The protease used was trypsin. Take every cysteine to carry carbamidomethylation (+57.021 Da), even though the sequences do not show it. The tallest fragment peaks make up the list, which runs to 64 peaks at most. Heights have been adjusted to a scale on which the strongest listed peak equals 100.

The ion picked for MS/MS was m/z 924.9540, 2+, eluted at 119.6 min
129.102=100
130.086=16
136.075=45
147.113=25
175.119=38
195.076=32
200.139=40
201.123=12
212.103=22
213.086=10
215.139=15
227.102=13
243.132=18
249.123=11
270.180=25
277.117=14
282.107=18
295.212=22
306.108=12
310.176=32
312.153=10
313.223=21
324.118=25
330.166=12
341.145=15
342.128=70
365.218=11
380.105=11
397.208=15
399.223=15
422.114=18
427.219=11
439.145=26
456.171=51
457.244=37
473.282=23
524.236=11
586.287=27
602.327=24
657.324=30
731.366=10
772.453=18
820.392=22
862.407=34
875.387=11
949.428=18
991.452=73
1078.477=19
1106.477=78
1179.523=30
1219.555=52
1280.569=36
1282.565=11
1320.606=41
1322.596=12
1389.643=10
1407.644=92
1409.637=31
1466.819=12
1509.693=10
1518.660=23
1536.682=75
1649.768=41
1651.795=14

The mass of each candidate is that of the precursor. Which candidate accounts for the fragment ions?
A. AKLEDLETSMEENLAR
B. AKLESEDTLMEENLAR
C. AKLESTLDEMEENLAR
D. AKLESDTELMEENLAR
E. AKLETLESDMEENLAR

Selected: C, AKLESTLDEMEENLAR. Count of matched b and y ions: 12 for A, 11 for B, 14 for C, 11 for D and 10 for E.

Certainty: 99%
Ion assignments: 175.12 is y1; 200.14 is b2; 295.21 is b3-H2O; 312.15 is int. LES-H2O; 313.22 is b3; 330.17 is int. LES; 473.28 is y4; 602.33 is y5; 731.37 is y6; 862.41 is y7; 991.45 is y8; 1106.48 is y9; 1219.56 is y10; 1320.61 is y11; 1407.64 is y12; 1518.66 is y13-H2O; 1536.68 is y13; 1649.77 is y14
Probably co-isolated: NPEDITTEEYAEFYK [z=2] - 147.11 is y1; 212.10 is b2; 310.18 is y2; 341.15 is b3; 456.17 is b4; 457.24 is y3; 586.29 is y4; 657.32 is y5; 820.39 is y6; 949.43 is y7; 1078.48 is y8; 1179.52 is y9; 1280.57 is y10